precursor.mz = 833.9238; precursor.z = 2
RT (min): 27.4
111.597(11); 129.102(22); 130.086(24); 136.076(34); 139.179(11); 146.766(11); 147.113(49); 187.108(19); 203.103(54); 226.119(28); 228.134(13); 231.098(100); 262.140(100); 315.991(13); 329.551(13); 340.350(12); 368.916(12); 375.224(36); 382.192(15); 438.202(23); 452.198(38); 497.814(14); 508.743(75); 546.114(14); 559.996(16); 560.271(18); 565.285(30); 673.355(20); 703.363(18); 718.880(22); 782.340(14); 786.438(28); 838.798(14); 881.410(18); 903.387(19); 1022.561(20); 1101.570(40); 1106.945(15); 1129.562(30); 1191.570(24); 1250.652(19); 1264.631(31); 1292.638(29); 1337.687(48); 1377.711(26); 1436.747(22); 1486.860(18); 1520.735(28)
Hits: unassigned

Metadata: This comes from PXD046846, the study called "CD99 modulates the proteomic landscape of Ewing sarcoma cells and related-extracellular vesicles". The sample is from Homo sapiens. Experimental condition: strain: TC-71; material: extracellular vesicles from cell culture medium; health: Ewing sarcoma; medium: IMDM with 10% vesicle-depleted fetal bovine serum; time: 24 h conditioning; extract: RIPA lysate, tryptic digest. The protease used was trypsin. Run on Q Exactive.